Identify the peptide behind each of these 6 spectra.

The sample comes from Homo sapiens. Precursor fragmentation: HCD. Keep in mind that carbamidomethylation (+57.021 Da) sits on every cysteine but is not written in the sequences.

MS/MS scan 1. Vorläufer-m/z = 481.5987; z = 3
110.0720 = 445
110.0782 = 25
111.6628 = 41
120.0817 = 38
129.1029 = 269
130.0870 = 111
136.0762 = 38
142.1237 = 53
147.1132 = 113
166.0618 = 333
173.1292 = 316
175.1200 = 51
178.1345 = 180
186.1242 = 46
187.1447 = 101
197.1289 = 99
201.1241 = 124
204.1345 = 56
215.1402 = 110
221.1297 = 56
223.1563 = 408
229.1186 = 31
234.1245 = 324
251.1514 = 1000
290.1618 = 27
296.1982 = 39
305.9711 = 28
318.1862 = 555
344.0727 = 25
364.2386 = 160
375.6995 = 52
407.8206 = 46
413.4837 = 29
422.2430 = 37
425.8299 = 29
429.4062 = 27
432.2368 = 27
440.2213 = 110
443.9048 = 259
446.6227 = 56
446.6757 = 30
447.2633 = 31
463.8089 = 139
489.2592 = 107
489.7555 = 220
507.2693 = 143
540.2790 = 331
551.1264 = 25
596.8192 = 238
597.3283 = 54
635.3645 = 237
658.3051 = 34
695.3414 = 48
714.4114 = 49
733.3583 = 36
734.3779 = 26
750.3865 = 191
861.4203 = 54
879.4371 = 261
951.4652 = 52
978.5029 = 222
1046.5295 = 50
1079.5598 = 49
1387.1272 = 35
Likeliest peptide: IHITVEDGRFAGK (99%)
Bonds covered: 10 of 12 | Protein match: Outer dynein arm-docking complex subunit 3 (ODAD3, A5D8V7) | Position in protein: 474-486 | Neutral mass: 1441.774 Da
Peak annotations: 110.0720 [imm H] | 120.0817 [imm F] | 129.1029 [y(1)-H2O] | 130.0870 [y(1)-NH3] | 147.1132 [y(1)] | 173.1292 [internal-TV-CO] | 186.1242 [y(2)-H2O] | 187.1447 [internal-IT-CO] | 197.1289 [internal-IT-H2O] | 201.1241 [internal-TV] | 204.1345 [y(2)] | 215.1402 [internal-IT] | 223.1563 [a(2)] | 229.1186 [internal-VE] | 251.1514 [b(2)] | 318.1862 [y(6) 2+] | 364.2386 [b(3)] | 375.6995 [y(7) 2+] | 422.2430 [y(4)] | 432.2368 [internal-GRFA] | 440.2213 [y(8) 2+] | 443.9048 [y(12) 3+] | 489.7555 [y(9) 2+] | 540.2790 [y(10) 2+] | 596.8192 [y(11) 2+] | 635.3645 [y(6)] | 733.3583 [y(7)-NH3] | 750.3865 [y(7)] | 861.4203 [y(8)-H2O] | 879.4371 [y(8)] | 978.5029 [y(9)] | 1079.5598 [y(10)]

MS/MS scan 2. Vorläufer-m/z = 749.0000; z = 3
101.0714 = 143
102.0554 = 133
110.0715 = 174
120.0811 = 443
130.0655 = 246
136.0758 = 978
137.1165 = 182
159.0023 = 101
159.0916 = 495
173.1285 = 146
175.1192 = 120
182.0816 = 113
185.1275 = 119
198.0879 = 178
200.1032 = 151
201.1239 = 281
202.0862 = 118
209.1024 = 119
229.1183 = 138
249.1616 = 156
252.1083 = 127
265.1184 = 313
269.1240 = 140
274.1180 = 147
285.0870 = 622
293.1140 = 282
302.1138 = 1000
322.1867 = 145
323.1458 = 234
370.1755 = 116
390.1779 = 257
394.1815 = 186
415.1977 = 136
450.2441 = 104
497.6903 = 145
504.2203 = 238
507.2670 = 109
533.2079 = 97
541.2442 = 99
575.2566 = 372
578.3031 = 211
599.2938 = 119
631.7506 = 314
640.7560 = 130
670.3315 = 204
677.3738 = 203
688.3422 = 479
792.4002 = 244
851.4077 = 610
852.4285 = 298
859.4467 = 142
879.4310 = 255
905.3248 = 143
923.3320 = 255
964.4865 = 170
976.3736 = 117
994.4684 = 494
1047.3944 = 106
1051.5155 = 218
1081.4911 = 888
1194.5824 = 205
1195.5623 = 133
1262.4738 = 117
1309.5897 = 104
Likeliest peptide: YEGSGEDGGAAAQSLYIANHAY selected as M+1 (90%)
Bonds covered: 10 of 21 | Protein match: Fructose-bisphosphate aldolase C (ALDOC, P09972) | Position in protein: 343-364 | Neutral mass: 2243.978 Da (M+1 peak)
Peak annotations: 101.0714 [imm Q] | 102.0554 [imm E] | 110.0715 [imm H] | 136.0758 [imm Y] | 182.0816 [y(1)] | 200.1032 [internal-GAA] | 265.1184 [a(2)] | 293.1140 [b(2)] | 323.1458 [internal-ANH] | 390.1779 [y(3)] | 394.1815 [internal-ANHA] | 504.2203 [y(4)] | 575.2566 [y(5)] | 688.3422 [y(6)] | 851.4077 [y(7)] | 905.3248 [b(10)-H2O] | 923.3320 [b(10)] | 964.4865 [y(8)] | 976.3736 [b(11)-H2O] | 1047.3944 [b(12)-H2O] | 1051.5155 [y(9)]

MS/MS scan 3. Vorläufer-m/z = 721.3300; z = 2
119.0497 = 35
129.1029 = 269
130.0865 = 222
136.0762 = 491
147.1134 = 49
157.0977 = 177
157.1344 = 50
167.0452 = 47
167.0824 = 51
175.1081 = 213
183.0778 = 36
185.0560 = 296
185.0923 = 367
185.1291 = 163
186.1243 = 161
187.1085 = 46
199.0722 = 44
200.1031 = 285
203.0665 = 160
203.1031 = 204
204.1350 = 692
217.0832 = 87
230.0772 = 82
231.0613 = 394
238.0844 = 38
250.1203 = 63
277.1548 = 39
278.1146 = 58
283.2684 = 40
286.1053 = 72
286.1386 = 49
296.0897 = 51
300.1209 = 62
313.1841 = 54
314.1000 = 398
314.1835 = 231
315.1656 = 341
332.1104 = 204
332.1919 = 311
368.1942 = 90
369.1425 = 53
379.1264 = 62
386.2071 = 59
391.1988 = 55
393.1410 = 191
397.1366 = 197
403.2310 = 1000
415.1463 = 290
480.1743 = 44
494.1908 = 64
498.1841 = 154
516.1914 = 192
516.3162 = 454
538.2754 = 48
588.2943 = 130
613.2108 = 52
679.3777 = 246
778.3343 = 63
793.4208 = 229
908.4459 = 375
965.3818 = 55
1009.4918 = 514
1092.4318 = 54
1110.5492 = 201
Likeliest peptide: DDTTTDNYIAQGK (99%)
Bonds covered: 11 of 12 | Protein match: tRNA (guanine(27)-N(2))-dimethyltransferase (TRMT1L, Q7Z2T5) | Position in protein: 597-609 | Neutral mass: 1440.645 Da
Peak annotations: 129.1029 [y(1)-H2O] | 130.0865 [y(1)-NH3] | 136.0762 [imm Y] | 147.1134 [y(1)] | 157.1344 [internal-IA-CO] | 175.1081 [internal-TT-CO] | 185.0923 [internal-TT-H2O] | 185.1291 [internal-IA] | 186.1243 [y(2)-H2O] | 187.1085 [y(2)-NH3] | 199.0722 [internal-DT-H2O] | 200.1031 [internal-AQ] | 203.0665 [a(2)] | 203.1031 [internal-TT] | 204.1350 [y(2)] | 217.0832 [internal-DT] | 230.0772 [internal-DN] | 231.0613 [b(2)] | 250.1203 [internal-NY-CO] | 277.1548 [internal-YI] | 278.1146 [internal-NY] | 314.1000 [b(3)-H2O] | 314.1835 [y(3)-H2O] | 315.1656 [y(3)-NH3] | 332.1104 [b(3)] | 332.1919 [y(3)] | 386.2071 [y(4)-NH3] | 391.1988 [internal-NYI] | 393.1410 [internal-DNY] | 403.2310 [y(4)] | 415.1463 [b(4)-H2O] | 494.1908 [internal-TDNY] | 516.1914 [b(5)-H2O] | 516.3162 [y(5)] | 679.3777 [y(6)] | 793.4208 [y(7)] | 908.4459 [y(8)] | 1009.4918 [y(9)] | 1092.4318 [b(10)-H2O] | 1110.5492 [y(10)]

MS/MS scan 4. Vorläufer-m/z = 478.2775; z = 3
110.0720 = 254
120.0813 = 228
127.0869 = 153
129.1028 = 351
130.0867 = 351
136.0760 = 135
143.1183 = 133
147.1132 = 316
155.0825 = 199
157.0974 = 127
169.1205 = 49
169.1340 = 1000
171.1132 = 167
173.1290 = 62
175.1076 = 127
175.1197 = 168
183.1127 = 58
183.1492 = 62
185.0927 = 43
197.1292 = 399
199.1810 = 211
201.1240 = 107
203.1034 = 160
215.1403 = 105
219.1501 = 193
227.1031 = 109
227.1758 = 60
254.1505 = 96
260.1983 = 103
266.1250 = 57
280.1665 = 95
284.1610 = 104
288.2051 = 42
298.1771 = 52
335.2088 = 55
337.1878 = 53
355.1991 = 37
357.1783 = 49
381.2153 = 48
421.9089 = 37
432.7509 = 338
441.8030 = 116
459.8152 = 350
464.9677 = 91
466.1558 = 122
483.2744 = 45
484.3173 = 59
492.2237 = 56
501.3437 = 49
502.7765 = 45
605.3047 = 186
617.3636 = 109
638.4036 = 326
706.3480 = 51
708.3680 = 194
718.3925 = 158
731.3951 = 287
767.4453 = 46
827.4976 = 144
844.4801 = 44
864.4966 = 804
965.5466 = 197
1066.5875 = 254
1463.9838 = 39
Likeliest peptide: LGPVTTPEHQLLK (99%)
Bonds covered: 9 of 12 | Protein match: Rac GTPase-activating protein 1 (RACGAP1, Q9H0H5) | Position in protein: 575-587 | Neutral mass: 1431.811 Da
Peak annotations: 110.0720 [imm H] | 129.1028 [y(1)-H2O] | 130.0867 [y(1)-NH3] | 143.1183 [a(2)] | 147.1132 [y(1)] | 171.1132 [b(2)] | 254.1505 [internal-GPV] | 260.1983 [y(2)] | 280.1665 [internal-PVT-H2O] | 298.1771 [internal-PVT] | 355.1991 [internal-GPVT] | 432.7509 [y(7) 2+] | 483.2744 [y(8) 2+] | 484.3173 [y(4)-NH3] | 492.2237 [internal-PEHQ] | 501.3437 [y(4)] | 605.3047 [internal-PEHQL] | 638.4036 [y(5)] | 718.3925 [internal-PEHQLL] | 767.4453 [y(6)] | 864.4966 [y(7)] | 965.5466 [y(8)] | 1066.5875 [y(9)]

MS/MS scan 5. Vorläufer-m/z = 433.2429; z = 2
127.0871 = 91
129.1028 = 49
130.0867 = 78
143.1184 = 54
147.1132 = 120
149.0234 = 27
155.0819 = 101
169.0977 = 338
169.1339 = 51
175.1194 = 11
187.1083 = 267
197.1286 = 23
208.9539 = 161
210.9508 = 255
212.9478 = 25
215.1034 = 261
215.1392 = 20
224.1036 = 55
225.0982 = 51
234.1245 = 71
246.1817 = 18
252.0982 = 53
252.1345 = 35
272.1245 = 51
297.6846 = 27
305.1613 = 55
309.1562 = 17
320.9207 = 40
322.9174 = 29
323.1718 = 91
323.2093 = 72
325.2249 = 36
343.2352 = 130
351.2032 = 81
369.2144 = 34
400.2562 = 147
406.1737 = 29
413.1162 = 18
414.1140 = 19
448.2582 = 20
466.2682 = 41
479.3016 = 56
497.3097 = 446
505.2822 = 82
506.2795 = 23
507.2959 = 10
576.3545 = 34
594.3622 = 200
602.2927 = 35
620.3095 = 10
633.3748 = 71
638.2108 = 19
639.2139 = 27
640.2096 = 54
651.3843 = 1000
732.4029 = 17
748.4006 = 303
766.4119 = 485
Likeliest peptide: VDGPPGPVK (99%)
Bonds covered: 8 of 8 | Protein match: Rac GTPase-activating protein 1 (RACGAP1, Q9H0H5) | Position in protein: 191-199 | Neutral mass: 864.471 Da
Peak annotations: 127.0871 [internal-GP-CO] | 129.1028 [y(1)-H2O] | 130.0867 [y(1)-NH3] | 147.1132 [y(1)] | 155.0819 [internal-GP] | 169.1339 [internal-PV-CO] | 187.1083 [a(2)] | 197.1286 [internal-PV] | 215.1034 [b(2)] | 246.1817 [y(2)] | 252.1345 [internal-GPP] | 272.1245 [b(3)] | 297.6846 [y(6) 2+] | 309.1562 [internal-GPPG] | 325.2249 [y(3)-H2O] | 343.2352 [y(3)] | 351.2032 [internal-PGPV] | 400.2562 [y(4)] | 448.2582 [internal-PPGPV] | 497.3097 [y(5)] | 594.3622 [y(6)] | 602.2927 [b(7)-H2O] | 620.3095 [b(7)] | 651.3843 [y(7)] | 748.4006 [y(8)-H2O] | 766.4119 [y(8)]

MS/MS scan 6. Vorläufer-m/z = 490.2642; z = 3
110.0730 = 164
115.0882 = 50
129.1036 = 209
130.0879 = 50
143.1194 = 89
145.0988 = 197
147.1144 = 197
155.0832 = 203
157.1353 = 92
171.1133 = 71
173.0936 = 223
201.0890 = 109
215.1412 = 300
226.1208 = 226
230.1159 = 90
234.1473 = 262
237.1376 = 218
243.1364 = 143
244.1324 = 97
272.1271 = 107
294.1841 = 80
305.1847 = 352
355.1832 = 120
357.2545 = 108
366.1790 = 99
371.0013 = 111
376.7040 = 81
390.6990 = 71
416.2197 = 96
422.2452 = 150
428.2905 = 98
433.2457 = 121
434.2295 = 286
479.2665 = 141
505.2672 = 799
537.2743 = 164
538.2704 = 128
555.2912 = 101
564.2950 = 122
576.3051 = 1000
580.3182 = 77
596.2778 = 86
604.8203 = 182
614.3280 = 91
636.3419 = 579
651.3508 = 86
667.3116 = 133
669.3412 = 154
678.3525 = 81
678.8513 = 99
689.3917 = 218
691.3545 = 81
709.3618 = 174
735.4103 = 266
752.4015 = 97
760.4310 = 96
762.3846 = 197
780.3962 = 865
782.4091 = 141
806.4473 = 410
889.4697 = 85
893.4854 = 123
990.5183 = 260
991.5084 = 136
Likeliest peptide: LEVHTEALAAEASK (99%)
Bonds covered: 13 of 13 | Protein match: Serine/threonine-protein kinase MRCK alpha (CDC42BPA, Q5VT25) | Position in protein: 631-644 | Neutral mass: 1467.771 Da
Peak annotations: 110.0730 [imm H] | 129.1036 [y(1)-H2O] | 130.0879 [y(1)-NH3] | 147.1144 [y(1)] | 173.0936 [internal-EA-CO] | 201.0890 [internal-EA] | 215.1412 [a(2)] | 234.1473 [y(2)] | 237.1376 [internal-VH] | 243.1364 [b(2)] | 244.1324 [y(5)-H2O 2+] | 272.1271 [internal-AAE] | 305.1847 [y(3)] | 355.1832 [b(6) 2+] | 366.1790 [internal-EVH] | 390.6990 [b(7) 2+] | 416.2197 [y(4)-H2O] | 434.2295 [y(4)] | 479.2665 [b(4)] | 505.2672 [y(5)] | 555.2912 [y(11)-H2O 2+] | 564.2950 [y(11) 2+] | 576.3051 [y(6)] | 580.3182 [b(5)] | 604.8203 [y(12)-H2O 2+] | 669.3412 [y(13)-H2O 2+] | 678.3525 [y(13) 2+] | 678.8513 [y(13) 2+ isotope] | 689.3917 [y(7)] | 691.3545 [b(6)-H2O] | 709.3618 [b(6)] | 752.4015 [a(7)] | 760.4310 [y(8)] | 762.3846 [b(7)-H2O] | 780.3962 [b(7)] | 889.4697 [y(9)] | 893.4854 [b(8)] | 990.5183 [y(10)]